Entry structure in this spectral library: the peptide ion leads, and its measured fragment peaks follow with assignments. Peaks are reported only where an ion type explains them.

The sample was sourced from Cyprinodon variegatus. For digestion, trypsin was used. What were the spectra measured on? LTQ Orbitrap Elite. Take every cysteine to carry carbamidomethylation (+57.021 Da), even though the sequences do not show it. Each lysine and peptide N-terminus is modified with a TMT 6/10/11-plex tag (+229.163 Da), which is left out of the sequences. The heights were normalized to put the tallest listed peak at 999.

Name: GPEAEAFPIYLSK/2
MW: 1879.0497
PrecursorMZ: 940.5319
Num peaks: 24
120.081 209 immonium F
230.170 999 intact tag
259.197 73 a1
287.192 215 b1
298.140 74 internal PEA
374.208 152 internal PIY
376.276 306 y1
427.182 55 internal PEAE
463.308 246 y2
485.292 113 a3
487.292 68 internal PIYL
513.287 253 b3
556.327 88 a4
576.392 195 y3
584.323 212 b4
685.372 240 a5
713.366 695 b5
739.453 187 y4
756.407 199 a6
784.402 681 b6
903.477 226 a7
931.472 587 b7
949.591 362 y6
1141.603 100 b9
Probability: 0.99

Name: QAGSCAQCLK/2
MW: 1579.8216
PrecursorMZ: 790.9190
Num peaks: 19
230.170 999 intact tag
330.234 263 a1
358.229 351 b1
376.276 238 y1
401.271 61 a2
429.265 106 b2
486.287 71 b3
489.360 121 y2
573.320 98 b4
649.391 235 y3
705.358 170 a5
733.351 192 b5
760.420 105 y4-17
777.448 97 y4
804.384 96 b6
904.447 121 a7
932.443 130 b7
1152.569 71 y8
1580.824 286 prec
Probability: 0.99

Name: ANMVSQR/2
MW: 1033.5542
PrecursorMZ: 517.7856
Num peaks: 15
104.053 149 immonium M
158.092 171 y1-17
175.119 644 y1
230.170 860 intact tag
273.212 148 a1
286.151 120 y2-17
301.207 201 b1
373.184 189 y3-17
390.210 170 y3
415.251 864 b2
546.290 999 b3
617.368 118 a4
645.360 328 b4
732.394 134 b5
734.363 160 y6
Probability: 0.99

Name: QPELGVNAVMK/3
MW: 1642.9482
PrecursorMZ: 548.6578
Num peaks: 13
230.170 629 intact tag
330.235 134 a1
358.229 461 b1
376.276 717 y1
507.317 999 y2
556.331 216 a3
584.325 715 b3
606.385 331 y3
677.420 102 y4
697.408 261 b4
754.430 951 b5
791.462 115 y5
853.494 259 b6
Probability: 0.99